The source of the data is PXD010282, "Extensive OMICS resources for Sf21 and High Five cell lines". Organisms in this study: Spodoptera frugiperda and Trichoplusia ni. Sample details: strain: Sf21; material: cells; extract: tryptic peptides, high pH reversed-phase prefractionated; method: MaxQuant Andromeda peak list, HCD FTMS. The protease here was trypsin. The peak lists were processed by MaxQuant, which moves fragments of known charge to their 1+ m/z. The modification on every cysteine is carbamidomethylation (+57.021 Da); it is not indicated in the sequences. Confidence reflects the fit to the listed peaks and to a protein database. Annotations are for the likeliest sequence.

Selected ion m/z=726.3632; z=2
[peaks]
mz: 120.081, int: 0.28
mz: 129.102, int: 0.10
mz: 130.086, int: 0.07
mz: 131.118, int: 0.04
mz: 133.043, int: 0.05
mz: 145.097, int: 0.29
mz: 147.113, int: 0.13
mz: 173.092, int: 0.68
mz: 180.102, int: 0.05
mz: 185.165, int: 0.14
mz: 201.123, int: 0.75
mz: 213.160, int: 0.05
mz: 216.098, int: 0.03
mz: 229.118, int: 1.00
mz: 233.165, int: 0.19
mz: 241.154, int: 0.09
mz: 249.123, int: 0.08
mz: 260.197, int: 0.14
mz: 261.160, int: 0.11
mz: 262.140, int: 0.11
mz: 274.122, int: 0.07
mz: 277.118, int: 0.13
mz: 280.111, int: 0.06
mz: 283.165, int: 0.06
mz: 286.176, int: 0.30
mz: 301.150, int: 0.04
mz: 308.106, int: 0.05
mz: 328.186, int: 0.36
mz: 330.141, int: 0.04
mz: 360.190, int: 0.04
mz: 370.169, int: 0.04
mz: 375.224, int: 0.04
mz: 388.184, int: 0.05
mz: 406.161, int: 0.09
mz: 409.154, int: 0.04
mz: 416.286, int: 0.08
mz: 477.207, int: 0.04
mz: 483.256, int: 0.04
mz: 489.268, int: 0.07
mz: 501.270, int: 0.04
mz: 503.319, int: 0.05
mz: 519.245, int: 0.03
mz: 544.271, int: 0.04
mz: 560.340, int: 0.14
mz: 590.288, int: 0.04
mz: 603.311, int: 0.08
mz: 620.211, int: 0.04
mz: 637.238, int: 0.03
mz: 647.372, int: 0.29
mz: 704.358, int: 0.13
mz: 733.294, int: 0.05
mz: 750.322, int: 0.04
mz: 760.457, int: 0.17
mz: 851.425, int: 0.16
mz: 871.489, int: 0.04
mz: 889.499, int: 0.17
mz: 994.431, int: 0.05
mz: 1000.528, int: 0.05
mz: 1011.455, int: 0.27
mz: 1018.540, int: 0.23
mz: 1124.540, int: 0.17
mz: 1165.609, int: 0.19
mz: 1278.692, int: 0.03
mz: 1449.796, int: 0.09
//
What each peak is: y1 147.113 | y2 262.140 | y3 375.224 | y4 489.268 | y5 603.311 | y6 704.358 | y7 851.425 | y8 1011.455 | y9 1124.540 | b2 229.118 | b3 328.186 | y1-H2O 129.102 | y1-NH3 130.086 | y8-NH3 994.431 | a2 201.123 | internal LV-CO 185.165 | internal LV 213.160 | internal TN 216.098 | internal FT 249.123 | internal IC 274.122 | internal CF-CO 280.111 | internal CF 308.106 | internal TNN 330.141 | internal CFT 409.154 | internal FTNN 477.207 | F immonium 120.081 | C(cam) immonium 133.043
Proposed peptide: DLVICFTNNIDK - firm, 99%
Mods: only the fixed ones
Theoretical neutral mass: 1450.7126 Da
Precursor mass error: -0.5 ppm
Matched intensity: 51%
Cleavages seen: 10 of 11
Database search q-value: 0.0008
Order taken from the database: D1-L2